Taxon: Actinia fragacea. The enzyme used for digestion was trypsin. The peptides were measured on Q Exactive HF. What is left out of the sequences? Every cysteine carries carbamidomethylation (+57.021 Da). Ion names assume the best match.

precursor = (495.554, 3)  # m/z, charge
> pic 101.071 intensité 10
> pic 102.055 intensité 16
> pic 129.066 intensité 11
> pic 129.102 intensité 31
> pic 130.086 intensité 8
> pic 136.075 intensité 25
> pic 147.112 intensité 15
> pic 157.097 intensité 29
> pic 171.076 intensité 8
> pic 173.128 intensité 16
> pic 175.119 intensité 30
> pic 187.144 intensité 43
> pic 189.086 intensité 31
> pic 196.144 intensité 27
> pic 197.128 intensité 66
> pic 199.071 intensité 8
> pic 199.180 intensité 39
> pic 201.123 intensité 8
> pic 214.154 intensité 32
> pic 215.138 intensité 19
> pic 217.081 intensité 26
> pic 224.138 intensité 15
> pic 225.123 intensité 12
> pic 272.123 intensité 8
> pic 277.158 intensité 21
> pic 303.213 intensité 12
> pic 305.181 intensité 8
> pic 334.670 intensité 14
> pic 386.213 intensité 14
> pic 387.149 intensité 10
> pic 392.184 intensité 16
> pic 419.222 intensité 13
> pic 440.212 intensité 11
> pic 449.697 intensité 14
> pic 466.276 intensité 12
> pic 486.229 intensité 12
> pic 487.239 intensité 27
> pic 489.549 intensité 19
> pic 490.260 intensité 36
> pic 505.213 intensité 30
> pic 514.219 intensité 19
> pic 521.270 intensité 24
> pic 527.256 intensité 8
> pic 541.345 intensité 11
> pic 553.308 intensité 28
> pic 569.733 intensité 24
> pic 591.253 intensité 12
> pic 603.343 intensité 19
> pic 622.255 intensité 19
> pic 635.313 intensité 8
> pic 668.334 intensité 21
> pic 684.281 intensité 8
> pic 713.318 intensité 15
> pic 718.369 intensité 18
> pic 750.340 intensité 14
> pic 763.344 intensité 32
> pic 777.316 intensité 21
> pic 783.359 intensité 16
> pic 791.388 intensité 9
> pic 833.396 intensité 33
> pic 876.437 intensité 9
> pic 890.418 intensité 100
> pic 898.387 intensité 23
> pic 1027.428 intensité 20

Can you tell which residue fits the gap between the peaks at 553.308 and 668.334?
The separation is 115.026, consistent with aspartate (D) at residue mass 115.027.

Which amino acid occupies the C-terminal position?
Arginine [R].

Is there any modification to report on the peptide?
Negative.

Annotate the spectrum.
214.15: a2
175.12: y1
505.21: y8-H2O++
553.31: y4
136.08: immonium Y
569.73: y9-H2O++
898.39: y7
277.16: y4++
668.33: y5
1027.43: y8
489.55: prec-H2O+++
622.26: y10++
514.22: y8++
102.06: immonium E
783.36: y6
392.18: y6++
224.14: b2-H2O
449.70: y7++
334.67: y5++
466.28: y3
303.21: y2
225.12: b2-NH3
440.21: b4-H2O
101.07: a1
684.28: b6-H2O

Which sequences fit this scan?
- QLSEEDDDSYKR | almost certain

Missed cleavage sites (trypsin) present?
Number missed: 1, directly after K11.